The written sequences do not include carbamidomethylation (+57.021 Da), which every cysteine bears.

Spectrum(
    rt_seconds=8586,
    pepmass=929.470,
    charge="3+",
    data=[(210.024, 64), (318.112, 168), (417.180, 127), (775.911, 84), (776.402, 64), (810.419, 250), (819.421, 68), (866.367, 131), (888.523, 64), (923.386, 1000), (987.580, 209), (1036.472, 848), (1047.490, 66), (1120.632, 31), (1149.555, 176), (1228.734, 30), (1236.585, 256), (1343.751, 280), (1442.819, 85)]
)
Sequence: LVHDLSEKVVSASNASIIGSEEQSMR
Est. probability: 60%
Annotated peaks:
- 923.386: y8
- 1036.472: y9
- 1236.585: y11
- 810.419: b16-H2O(2+)
- 1149.555: y10
- 866.367: y7
- 775.911: b15(2+)
- 819.421: b16(2+)
- 1120.632: b10

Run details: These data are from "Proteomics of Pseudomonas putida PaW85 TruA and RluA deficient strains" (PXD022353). In terms of species, the sample is from Pseudomonas putida KT2440. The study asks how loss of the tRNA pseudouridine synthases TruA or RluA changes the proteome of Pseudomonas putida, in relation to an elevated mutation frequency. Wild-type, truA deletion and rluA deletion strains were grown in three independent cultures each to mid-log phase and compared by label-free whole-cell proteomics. Experimental condition: strain: PaW85 (KT2440 isogenic); material: whole cells; genotype: wild type; medium: M9 glucose + casamino acids; time: mid-log phase. Proteolytic enzyme: trypsin. Spectra were acquired on LTQ Orbitrap XL.